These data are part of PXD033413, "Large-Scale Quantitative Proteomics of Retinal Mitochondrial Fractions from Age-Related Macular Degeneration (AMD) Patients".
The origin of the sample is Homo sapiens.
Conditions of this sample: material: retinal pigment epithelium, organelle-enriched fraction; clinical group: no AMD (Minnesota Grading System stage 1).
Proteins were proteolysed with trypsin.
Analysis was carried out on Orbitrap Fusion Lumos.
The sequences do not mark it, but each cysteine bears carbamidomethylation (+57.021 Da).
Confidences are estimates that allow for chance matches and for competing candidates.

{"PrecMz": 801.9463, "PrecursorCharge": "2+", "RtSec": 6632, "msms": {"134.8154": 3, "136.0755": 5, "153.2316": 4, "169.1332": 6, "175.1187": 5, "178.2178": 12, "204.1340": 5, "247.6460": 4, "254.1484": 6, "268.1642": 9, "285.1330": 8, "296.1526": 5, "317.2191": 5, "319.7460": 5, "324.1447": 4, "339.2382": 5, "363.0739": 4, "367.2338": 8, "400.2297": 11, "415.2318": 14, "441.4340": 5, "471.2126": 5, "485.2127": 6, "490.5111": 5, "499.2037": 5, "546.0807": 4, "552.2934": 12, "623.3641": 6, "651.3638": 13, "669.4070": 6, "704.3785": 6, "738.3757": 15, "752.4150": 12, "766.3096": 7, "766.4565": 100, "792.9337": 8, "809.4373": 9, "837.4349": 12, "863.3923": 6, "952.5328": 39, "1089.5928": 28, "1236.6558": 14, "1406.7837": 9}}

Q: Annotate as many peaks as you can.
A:
* 175.12 = y1
* 400.23 = y4
* 669.41 = y7
* 766.46 = y8
* 952.53 = y9
* 1089.59 = y10
* 1236.66 = y11
* 1406.78 = y13
* 752.42 = y14(2+)
* 254.15 = b3
* 367.23 = b4
* 651.36 = b6
* 837.43 = b7
* 169.13 = a2
* 339.24 = a4
* 623.36 = a6
* 792.93 = p-H2O(2+)
* 268.16 = int PGI
* 285.13 = int FH
* 296.15 = int HW-CO
* 324.14 = int HW
* 415.23 = int PGIF
* 471.21 = int FHW
* 552.29 = int PGIFH
* 738.38 = int PGIFHW

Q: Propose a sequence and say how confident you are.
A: VPGIFHWPGVLPAGR
Assignment confidence: 99%

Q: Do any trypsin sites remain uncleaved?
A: No missed sites.

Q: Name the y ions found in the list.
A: y1, y4, y7, y8, y9, y10, y11, y13 and y14.

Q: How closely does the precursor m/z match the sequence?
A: Calculated m/z: 801.9488; error: -3.1 ppm.

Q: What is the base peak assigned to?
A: Assignment for m/z 766.4565: y8, i.e. the last 8 residues (PGVLPAGR), charge 1+.